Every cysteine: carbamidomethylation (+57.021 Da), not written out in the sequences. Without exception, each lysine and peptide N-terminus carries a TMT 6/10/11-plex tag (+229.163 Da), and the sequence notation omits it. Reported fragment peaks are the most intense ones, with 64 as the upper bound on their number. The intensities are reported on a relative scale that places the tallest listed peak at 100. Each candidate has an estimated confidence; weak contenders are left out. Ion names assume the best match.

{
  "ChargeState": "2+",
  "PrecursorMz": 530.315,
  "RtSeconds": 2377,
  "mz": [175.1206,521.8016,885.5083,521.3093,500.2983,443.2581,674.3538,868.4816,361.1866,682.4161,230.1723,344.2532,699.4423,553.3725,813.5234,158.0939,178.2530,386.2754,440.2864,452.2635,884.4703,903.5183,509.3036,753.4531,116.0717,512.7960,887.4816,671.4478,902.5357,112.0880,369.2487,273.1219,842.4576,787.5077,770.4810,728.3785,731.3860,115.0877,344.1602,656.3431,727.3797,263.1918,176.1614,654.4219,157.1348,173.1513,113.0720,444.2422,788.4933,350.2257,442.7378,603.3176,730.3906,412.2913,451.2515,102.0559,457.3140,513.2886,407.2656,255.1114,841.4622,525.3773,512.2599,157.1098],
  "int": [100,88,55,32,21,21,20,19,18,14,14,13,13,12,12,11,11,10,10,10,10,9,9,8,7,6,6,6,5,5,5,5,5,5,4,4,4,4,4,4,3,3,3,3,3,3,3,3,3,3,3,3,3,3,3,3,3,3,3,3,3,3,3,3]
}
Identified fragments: 175.1206 (y(1)), 521.8016 (p-17^2+), 885.5083 (b(6)), 521.3093 (p-18^2+), 443.2581 (b(6)^2+), 674.3538 (y(6)), 868.4816 (b(6)-17), 361.1866 (y(3)), 682.4161 (b(4)-17), 230.1723 (whole tag), 699.4423 (b(4)), 553.3725 (b(3)-17), 158.0939 (y(1)-17), 386.2754 (b(1)), 440.2864 (b(2)-17), 753.4531 (b(5)-17), 671.4478 (a(4)), 112.0880 (immonium R-17), 273.1219 (y(2)-17), 770.4810 (b(5)), 344.1602 (y(3)-17), 656.3431 (y(6)-18), 350.2257 (b(4)^2+), 603.3176 (y(5)), 102.0559 (immonium E), 457.3140 (b(2)), 157.1098 (y(1)-18)
Suggested sequence: RAIEADR
Probability: 98%
Modified residues: only the fixed ones
Chemical formula: C41[13C]4H79N14[15N]O14
Protein: Replication-associated recombination protein A (Dhaf_3583, B8FQR3)
Residues: 43-49
Neutral mass: 1058.615 Da
Residues whose order the peaks leave open: I3-E4

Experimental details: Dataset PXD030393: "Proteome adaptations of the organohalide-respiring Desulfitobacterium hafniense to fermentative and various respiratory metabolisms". Species of origin: Desulfitobacterium hafniense DCB-2. Sample details: strain: DCB-2; material: cells; extract: OFF-Gel peptide fraction; fraction: 07. enzyme=trypsin. Fragmentation was carried out by HCD, with Orbitrap Fusion Lumos as the instrument.